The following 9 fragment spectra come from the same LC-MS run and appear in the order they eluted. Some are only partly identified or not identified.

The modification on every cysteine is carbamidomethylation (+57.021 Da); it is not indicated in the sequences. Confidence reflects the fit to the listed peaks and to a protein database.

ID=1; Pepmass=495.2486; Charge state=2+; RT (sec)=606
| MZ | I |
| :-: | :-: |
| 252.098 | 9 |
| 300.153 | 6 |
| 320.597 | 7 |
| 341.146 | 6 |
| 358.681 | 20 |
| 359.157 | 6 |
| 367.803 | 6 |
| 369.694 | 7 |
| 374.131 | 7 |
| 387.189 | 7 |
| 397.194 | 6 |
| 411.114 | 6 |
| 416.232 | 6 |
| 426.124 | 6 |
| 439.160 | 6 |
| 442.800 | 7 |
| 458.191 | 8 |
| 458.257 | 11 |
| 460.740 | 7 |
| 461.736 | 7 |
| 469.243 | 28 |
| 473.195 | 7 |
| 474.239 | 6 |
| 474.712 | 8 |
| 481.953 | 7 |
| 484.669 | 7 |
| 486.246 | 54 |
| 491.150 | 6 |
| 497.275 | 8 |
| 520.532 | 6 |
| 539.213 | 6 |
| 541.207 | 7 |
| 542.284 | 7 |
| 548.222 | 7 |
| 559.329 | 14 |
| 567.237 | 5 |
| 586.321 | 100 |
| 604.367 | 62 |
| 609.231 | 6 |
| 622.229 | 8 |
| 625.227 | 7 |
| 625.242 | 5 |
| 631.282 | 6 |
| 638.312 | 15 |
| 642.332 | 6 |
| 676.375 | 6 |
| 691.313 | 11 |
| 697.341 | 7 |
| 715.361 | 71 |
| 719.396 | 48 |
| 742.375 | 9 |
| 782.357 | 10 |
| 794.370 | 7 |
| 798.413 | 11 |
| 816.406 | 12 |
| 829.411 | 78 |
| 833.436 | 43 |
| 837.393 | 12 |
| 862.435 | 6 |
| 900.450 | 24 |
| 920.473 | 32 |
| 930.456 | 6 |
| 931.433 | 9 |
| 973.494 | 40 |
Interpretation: no reliable match

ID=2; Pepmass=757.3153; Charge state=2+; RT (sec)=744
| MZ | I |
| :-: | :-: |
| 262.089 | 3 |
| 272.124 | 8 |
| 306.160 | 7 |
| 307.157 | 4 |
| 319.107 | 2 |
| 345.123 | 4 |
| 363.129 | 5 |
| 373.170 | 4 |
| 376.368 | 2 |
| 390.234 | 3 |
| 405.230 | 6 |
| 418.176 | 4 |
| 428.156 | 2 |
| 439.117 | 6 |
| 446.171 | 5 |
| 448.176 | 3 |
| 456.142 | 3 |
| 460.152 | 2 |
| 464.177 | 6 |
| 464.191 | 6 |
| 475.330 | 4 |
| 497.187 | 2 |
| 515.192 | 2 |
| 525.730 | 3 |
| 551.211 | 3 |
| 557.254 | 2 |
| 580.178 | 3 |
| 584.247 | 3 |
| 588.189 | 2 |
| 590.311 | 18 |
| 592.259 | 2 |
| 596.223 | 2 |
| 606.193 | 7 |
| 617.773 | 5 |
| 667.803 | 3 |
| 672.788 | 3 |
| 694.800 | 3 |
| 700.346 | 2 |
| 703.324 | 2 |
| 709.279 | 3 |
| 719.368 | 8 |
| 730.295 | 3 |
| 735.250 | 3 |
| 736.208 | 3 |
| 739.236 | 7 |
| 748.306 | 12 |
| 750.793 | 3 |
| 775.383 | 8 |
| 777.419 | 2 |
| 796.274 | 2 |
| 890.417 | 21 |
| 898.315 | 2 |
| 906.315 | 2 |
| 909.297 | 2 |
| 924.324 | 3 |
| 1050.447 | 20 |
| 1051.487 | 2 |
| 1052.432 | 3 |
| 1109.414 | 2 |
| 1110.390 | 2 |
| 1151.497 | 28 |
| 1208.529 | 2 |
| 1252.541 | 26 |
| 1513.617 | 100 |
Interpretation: unidentified

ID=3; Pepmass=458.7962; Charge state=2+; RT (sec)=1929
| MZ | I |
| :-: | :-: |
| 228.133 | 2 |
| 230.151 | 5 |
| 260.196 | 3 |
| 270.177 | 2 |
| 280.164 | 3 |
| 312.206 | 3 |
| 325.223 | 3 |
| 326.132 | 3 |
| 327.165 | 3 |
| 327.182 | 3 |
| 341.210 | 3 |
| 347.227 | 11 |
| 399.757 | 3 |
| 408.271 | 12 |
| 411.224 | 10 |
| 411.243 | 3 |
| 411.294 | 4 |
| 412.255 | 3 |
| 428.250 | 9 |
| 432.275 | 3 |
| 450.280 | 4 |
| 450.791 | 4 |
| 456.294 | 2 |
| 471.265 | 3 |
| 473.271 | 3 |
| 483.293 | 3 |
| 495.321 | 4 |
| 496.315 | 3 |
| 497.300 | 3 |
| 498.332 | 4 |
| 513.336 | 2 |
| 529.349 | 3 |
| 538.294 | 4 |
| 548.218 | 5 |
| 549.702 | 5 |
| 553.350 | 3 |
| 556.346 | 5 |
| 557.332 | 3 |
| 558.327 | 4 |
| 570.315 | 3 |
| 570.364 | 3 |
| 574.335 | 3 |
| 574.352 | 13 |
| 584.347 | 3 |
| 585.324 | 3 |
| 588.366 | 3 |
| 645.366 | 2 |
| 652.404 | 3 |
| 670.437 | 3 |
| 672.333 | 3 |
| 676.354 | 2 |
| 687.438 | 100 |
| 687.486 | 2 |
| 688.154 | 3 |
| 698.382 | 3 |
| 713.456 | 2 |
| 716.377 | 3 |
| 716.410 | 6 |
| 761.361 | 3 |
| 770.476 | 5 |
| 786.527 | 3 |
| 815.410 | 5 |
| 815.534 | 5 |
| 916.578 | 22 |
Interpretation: TKINISLK (very likely, 90%)
Elemental formula: C41H77N11O12 | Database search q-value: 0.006 | Order not shown by the fragments: N4-I5
What each peak is: 260.196: y2 +LK, 347.227: y3 +S, 574.352: y5 +NI, 687.438: y6 +I, 815.534: y7 +K, 408.271: y7^2, 230.151: b2 +TK, 570.364: b5 +INI, 770.476: b7 +SL, 556.346: y5-18, 557.332: y5-17, 399.757: y7-17^2, 325.223: b3-18, 450.280: precursor-17^2, 916.578: precursor, 228.133: int. IN, 428.250: int. INIS

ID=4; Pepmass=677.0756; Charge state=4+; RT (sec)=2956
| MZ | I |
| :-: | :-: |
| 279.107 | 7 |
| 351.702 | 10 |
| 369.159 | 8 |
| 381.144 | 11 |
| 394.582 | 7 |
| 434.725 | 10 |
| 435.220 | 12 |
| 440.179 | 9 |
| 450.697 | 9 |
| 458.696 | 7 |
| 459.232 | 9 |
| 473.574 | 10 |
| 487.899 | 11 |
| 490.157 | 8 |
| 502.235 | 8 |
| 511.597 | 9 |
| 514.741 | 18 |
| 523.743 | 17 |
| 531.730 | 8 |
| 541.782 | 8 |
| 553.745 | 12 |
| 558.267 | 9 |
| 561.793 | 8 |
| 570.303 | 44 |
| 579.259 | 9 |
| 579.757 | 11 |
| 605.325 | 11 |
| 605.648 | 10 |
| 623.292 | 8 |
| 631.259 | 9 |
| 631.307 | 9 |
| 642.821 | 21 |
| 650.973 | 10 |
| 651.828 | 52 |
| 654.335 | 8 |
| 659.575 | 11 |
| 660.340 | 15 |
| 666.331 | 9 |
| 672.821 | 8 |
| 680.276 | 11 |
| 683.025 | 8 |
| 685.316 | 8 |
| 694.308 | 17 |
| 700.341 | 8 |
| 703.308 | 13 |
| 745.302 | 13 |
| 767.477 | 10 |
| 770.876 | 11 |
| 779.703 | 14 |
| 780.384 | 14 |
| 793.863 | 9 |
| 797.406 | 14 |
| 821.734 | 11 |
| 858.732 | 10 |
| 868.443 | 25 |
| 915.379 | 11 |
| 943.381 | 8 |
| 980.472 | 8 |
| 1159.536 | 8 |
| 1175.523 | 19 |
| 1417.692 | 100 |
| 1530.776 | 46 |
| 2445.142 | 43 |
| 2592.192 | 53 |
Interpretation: unidentified

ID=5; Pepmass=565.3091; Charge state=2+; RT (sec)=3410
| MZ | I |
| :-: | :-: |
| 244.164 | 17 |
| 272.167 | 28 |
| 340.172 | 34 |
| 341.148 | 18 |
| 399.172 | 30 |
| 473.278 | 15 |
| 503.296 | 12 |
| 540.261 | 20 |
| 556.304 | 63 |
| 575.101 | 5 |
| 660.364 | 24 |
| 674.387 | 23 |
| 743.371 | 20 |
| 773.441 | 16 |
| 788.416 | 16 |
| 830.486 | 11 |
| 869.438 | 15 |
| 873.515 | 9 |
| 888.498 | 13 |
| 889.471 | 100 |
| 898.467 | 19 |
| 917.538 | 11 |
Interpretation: no peptide assigned

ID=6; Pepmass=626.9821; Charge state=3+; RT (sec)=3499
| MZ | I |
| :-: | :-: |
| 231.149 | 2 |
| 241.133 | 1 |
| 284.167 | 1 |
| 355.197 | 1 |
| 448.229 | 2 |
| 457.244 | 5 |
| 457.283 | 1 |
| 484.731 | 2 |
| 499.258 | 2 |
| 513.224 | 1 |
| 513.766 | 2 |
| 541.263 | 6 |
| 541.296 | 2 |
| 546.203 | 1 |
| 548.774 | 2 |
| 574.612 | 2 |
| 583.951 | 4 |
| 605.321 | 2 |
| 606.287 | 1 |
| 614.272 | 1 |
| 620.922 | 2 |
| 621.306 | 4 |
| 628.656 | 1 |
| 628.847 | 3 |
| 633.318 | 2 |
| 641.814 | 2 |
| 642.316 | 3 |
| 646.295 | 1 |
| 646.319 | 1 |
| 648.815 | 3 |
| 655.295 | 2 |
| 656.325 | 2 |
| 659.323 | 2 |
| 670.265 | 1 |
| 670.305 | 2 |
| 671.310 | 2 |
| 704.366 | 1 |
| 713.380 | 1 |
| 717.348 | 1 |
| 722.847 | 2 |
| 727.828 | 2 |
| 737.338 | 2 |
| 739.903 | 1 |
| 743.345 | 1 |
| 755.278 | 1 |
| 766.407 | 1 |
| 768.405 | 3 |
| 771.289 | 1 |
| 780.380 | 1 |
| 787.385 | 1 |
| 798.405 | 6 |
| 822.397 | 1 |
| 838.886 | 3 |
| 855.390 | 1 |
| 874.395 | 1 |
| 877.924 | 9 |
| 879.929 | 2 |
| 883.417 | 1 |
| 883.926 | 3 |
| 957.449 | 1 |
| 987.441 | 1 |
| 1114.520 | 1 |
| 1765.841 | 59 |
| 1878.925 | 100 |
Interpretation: unassigned

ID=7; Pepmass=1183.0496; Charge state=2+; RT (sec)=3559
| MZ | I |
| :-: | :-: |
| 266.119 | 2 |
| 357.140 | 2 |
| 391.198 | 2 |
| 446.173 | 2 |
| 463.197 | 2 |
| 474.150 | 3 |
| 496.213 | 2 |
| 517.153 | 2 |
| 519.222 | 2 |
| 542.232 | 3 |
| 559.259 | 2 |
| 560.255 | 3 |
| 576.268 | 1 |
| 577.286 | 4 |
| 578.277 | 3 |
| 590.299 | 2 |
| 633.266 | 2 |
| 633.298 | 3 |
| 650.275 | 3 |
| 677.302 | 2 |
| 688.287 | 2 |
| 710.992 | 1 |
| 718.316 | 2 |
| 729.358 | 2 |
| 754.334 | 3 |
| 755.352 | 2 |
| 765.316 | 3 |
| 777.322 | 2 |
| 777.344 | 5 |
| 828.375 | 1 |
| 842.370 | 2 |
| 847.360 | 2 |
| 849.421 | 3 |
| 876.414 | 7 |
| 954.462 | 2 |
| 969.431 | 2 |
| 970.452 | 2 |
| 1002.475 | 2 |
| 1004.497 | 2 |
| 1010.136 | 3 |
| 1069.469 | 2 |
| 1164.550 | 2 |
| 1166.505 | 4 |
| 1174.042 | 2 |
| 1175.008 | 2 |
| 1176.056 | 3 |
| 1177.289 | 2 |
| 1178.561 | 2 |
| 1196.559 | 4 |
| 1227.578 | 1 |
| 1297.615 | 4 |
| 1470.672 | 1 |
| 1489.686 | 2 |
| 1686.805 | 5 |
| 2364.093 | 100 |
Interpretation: unknown

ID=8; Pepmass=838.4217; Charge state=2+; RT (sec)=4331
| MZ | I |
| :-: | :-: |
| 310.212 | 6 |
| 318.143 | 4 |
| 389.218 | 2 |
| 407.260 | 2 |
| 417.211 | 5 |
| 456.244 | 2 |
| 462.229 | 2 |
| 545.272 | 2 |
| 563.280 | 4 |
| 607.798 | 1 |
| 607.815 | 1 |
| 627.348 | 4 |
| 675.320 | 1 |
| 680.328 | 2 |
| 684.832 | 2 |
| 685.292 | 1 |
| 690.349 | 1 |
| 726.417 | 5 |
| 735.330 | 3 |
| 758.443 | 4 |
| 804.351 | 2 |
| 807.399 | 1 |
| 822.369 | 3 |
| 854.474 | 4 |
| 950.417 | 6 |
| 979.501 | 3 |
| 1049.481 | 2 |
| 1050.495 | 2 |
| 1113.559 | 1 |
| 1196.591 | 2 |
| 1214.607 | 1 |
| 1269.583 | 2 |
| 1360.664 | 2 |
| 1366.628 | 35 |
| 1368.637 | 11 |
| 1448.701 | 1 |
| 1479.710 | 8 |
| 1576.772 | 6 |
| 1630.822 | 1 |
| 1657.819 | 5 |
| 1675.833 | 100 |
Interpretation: unknown

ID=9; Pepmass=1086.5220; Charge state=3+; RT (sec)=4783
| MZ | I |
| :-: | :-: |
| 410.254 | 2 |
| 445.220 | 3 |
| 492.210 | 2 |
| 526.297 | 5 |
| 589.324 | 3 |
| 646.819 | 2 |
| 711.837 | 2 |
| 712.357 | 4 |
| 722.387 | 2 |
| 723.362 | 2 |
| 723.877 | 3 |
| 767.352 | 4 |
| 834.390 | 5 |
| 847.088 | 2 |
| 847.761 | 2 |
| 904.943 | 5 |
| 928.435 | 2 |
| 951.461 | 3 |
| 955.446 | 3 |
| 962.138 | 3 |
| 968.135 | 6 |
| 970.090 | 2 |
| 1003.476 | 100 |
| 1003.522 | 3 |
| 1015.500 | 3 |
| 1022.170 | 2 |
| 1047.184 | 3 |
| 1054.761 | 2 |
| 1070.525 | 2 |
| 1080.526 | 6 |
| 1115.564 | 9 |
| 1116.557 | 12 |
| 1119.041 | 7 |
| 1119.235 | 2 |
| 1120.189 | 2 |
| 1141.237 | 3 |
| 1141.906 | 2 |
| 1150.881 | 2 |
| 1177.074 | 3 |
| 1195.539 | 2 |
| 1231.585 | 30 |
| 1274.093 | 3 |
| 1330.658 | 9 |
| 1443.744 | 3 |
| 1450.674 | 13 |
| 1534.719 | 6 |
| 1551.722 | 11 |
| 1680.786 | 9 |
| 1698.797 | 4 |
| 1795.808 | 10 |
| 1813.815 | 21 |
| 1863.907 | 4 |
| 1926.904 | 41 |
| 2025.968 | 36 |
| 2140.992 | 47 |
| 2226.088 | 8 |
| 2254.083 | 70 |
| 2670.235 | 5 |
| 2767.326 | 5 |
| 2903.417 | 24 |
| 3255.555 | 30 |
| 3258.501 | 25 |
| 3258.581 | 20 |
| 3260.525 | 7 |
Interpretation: not identified
Part of the spectrum fits: NQAIVWHDETQGATFDIVDIPADMVDEVK (3+, m/z 1086.19): 526.297: b5, 1003.476: y9, 1116.557: y10, 1231.585: y11, 1330.658: y12, 1443.744: y13, 1450.674: b13, 1551.722: b14, 1698.797: b15, 1813.815: b16, 1926.904: b17, 2025.968: b18, 2140.992: b19, 2254.083: b20

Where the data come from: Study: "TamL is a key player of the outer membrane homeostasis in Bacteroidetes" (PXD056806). Sampled organism(s): Flavobacterium johnsoniae. Recorded for this sample: medium: CYE medium. The protein sample was treated with trypsin for digestion. Run on timsTOF Pro.